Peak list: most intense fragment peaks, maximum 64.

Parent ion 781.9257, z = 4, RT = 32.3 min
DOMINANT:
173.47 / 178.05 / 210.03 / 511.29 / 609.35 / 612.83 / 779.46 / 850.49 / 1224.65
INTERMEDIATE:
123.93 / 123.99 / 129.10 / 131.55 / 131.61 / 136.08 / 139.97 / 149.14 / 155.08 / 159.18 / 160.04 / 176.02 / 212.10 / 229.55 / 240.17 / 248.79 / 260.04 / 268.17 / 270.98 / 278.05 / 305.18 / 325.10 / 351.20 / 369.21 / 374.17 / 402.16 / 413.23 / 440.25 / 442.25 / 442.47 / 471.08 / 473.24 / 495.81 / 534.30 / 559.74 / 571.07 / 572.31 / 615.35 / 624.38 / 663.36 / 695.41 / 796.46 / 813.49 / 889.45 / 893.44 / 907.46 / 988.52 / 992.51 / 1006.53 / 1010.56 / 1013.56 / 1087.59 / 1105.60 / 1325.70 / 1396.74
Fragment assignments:
y3 +THR: 413.23
y5 +PV: 609.35
y5²⁺: 305.18
y7 +GI: 779.46
y8 +A: 850.49
y9 +Y: 1013.56
y11 +PN: 1224.65
y11²⁺: 612.83
y12 +T: 1325.70
y12²⁺: 663.36
y13 +A: 1396.74
y20²⁺: 1010.56
b4: 534.30
b7 +PFE: 907.46
b8 +V: 1006.53
b9 +V: 1105.60
b7-H2O: 889.45
b8-H2O: 988.52
b9-H2O: 1087.59
PG internal: 155.08
PN internal: 212.10
PGI internal: 268.17
PGIT internal: 369.21
PFE internal: 374.17
PGITA internal: 440.25
PFEV internal: 473.24
PGITAA internal: 511.29
PFEVV internal: 572.31
Y immonium: 136.08
Suggested sequence: EYKIPFEVVPGITAAIATPNYAGIPVTHR - high
Mods: none
Elemental formula: C146H226N36O40
Intensity explained: 58%
Bond coverage: 12 of 28
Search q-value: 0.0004
Measured neutral mass: 3123.674 Da
Stretches of unproven order: E1-I4, P5-E7, P10-I16, P19-N20, G23-I24, P25-V26, T27-R29

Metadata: This one is from Candidatus Kuenenia stuttgartensis. Sample conditions: run type: fraction series; strain: CSTR1; material: cell extract; extract: size exclusion fraction F18 (0.5 mL); fraction: F18. Proteins were proteolysed with trypsin. The instrument in this experiment was Orbitrap Fusion; ions were fragmented by HCD.